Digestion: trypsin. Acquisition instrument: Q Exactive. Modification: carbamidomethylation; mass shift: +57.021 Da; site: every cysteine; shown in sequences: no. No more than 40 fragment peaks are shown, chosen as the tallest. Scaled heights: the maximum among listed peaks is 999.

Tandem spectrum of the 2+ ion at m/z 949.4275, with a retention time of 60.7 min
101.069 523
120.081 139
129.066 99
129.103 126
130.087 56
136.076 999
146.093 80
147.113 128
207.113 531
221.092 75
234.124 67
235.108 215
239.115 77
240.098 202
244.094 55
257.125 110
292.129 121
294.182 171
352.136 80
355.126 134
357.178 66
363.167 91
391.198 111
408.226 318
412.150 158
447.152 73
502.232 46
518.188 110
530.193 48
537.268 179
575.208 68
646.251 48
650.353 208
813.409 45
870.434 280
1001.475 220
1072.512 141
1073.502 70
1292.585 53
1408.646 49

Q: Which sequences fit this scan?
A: AYQQDGYAMGYLENFK (prob. 0.99)

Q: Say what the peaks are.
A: 120.081 imm. F; 129.103 y1-H2O; 130.087 y1-NH3; 136.076 imm. Y; 147.113 y1; 207.113 a2; 221.092 internal-GY; 235.108 b2; 244.094 internal-QD; 257.125 internal-QQ; 292.129 internal-YQ; 294.182 y2; 352.136 internal-MGY; 357.178 internal-LEN; 363.167 b3; 391.198 y3-NH3; 408.226 y3; 537.268 y4; 646.251 b6-NH3; 650.353 y5; 813.409 y6; 870.434 y7; 1001.475 y8; 1072.512 y9; 1292.585 y11